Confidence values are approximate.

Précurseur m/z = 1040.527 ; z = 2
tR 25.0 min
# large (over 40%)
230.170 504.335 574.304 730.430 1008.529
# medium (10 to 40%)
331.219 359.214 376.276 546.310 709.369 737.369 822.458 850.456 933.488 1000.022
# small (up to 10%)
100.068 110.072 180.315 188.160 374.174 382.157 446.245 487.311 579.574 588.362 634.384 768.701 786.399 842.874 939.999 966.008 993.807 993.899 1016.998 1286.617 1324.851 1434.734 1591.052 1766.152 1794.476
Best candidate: (+229.16)-ESQYLM(+15.99)ESHPEQK(+229.16)
Confidence: 99%
Runners-up: none found
Chemical formula: C84[13C]8H144N20[15N]2O30S | Monoisotopic mass: 2079.0349 Da | Intensity explained: 83% | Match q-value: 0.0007 | Species: Mus musculus | Order not fixed by the main ion series: M6-H9, P10-E11
Peak assignments: 110.072 -> Imm-H, 230.170 -> cleaved tag, 331.219 -> a1, 359.214 -> b1, 376.276 -> y1, 446.245 -> b2, 487.311 -> y2-NH3, 504.335 -> y2, 546.310 -> a3, 574.304 -> b3, 709.369 -> a4, 730.430 -> y4, 737.369 -> b4, 822.458 -> a5, 850.456 -> b5, 933.488 -> b6-CH4SO, 1008.529 -> precursor-CH4SO++, 1286.617 -> b9-CH4SO

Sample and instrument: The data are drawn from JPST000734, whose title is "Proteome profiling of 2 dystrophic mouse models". The sample was taken from Mus musculus. Sample details: strain: C57BL/6 background; material: tibialis anterior muscle; health: mixed: healthy and Duchenne muscular dystrophy models; time: 80 weeks of age; multiplexed genotypes: wild type, mdx, mdx52 (3 mice each); fraction: IEF fraction 60. Proteins were proteolysed with trypsin. Fragment spectra were generated by HCD and measured on Q Exactive.